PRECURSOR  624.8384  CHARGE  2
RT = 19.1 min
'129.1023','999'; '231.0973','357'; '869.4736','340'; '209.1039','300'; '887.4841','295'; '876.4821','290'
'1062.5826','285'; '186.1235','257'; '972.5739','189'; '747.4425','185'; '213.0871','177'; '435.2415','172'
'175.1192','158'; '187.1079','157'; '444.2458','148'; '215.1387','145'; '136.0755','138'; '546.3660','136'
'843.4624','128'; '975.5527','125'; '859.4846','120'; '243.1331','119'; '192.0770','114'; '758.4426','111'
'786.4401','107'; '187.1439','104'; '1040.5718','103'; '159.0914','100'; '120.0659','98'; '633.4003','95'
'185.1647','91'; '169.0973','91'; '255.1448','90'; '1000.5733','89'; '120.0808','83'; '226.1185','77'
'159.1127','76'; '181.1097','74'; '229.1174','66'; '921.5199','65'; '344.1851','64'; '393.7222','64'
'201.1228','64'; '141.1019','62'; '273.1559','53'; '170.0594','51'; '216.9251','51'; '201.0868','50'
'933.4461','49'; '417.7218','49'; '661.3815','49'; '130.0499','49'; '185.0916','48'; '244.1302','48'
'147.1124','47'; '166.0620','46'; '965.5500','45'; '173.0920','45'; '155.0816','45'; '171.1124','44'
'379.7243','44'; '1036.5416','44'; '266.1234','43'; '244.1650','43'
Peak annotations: 120.0659 (y1+ +T); 1040.5718 (y10+); 209.1039 (b2+ +AH); 266.1234 (b3+ +G); 344.1851 (b7++); 786.4401 (b8+ +V); 393.7222 (b8++); 887.4841 (b9+ +T); 444.2458 (b9++); 1000.5733 (b10+ +I); 231.0973 (y2-H2O+); 965.5500 (y9-H2O+); 869.4736 (b9-H2O+); 435.2415 (b9-H2O++); 181.1097 (a2+); 758.4426 (a8+); 859.4846 (a9+); 972.5739 (a10+)
Best match: AHGPRAPVTIET
Conf.: secure
Alternative assignments: none
Error: +0.0 ppm; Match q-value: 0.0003; Specificity: one end was not made by the enzyme; Order not fixed by the main ion series: A1-H2, P4-P7

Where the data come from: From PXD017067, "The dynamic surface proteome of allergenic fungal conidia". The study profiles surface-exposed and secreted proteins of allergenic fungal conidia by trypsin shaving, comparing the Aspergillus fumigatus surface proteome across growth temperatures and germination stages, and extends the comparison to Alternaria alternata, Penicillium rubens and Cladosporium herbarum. The sample: organism: Alternaria alternata; material: resting conidia. Proteolysis was carried out with trypsin. The measurements were made on Q Exactive.